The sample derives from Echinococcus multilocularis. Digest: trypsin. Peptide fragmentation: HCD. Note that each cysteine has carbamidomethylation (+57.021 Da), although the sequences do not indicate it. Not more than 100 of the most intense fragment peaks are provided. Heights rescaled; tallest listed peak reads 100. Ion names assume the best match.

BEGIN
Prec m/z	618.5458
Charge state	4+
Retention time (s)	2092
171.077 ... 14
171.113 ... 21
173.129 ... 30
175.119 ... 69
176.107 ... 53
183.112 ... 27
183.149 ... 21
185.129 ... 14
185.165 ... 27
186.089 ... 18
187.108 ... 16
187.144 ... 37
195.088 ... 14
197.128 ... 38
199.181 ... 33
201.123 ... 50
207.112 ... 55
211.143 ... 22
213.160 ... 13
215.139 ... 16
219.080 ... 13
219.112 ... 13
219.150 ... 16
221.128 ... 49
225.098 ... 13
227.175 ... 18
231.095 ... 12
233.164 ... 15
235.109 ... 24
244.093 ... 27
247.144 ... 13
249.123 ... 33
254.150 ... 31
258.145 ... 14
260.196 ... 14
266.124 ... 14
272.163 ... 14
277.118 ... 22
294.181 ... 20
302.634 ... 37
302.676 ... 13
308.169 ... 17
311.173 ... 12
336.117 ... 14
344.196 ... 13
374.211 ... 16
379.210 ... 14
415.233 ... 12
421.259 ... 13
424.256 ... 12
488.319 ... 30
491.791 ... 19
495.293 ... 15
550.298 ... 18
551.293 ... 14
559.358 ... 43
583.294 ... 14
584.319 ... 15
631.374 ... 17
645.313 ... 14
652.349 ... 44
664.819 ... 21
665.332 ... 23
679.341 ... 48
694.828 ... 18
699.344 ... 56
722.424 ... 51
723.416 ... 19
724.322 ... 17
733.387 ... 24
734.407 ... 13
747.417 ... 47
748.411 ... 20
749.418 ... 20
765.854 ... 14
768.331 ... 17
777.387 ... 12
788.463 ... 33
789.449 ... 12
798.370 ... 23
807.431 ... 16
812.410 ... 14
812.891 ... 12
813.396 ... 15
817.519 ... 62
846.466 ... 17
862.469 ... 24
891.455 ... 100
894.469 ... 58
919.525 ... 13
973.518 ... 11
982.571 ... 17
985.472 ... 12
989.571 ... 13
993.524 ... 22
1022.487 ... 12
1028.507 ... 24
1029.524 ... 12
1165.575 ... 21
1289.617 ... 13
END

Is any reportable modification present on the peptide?
No modification to report.

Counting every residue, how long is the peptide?
21 amino acid residues.

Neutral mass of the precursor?
It is 2470.154 Da, since (m/z − 1.00728) × 4 gives that value.

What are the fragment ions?
175.119: y1
421.259: y3
550.298: y4
679.341: y5
807.431: y6
894.469: y7
993.524: y8
1165.575: y10
583.294: y10²⁺
664.819: y11²⁺
765.854: y13²⁺
249.123: b2
813.396: b7
1028.507: b9
344.196: b3-H2O
221.128: a2

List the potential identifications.
FTIGHAWQSDYGDVSKEEVFR
Assignment confidence: very strong, 99%

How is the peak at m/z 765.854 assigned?
Peak at m/z 765.854, assigned y13²⁺: the last 13 residues (SDYGDVSKEEVFR), charge 2+.

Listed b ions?
b2, b7 and b9.

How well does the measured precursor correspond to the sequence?
The computed m/z is 618.5461; the error is therefore -0.5 ppm.